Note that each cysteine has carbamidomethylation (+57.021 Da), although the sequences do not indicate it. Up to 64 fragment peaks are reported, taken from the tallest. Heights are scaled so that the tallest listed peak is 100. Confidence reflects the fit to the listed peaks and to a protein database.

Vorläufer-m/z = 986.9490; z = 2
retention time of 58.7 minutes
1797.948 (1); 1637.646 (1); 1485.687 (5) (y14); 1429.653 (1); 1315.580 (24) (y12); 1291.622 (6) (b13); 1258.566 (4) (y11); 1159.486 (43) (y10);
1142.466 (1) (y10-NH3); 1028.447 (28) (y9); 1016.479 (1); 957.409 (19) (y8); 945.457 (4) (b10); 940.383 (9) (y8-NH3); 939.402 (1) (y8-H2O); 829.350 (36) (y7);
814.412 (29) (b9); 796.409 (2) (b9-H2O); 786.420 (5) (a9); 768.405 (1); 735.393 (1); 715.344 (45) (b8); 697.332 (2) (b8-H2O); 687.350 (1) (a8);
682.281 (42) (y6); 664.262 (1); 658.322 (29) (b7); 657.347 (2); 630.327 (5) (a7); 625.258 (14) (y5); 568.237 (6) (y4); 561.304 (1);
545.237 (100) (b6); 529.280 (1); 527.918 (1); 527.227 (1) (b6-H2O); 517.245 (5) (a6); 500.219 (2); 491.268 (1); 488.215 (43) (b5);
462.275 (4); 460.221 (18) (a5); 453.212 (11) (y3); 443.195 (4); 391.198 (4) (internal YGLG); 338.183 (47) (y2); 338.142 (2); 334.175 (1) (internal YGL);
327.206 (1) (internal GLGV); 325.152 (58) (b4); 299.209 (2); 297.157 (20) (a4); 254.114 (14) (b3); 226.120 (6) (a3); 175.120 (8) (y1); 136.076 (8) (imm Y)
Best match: [Gln->pyro-Glu]-QAAAYGLGVMAQFGGDDYR
Posterior probability: 99%
Modified residues: cyclisation to pyroglutamate on the N-terminus
Chemical formula: C87H125N23O28S
Error: +2.5 ppm
Share of listed intensity explained: 96%
Cleavages seen: 16 of 18
Precursor neutral mass: 1971.883 Da
Stretches of unproven order: Q1-A3

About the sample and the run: The sample was taken from Homo sapiens. Enzymatic digestion was performed using trypsin. Fragmentation = HCD.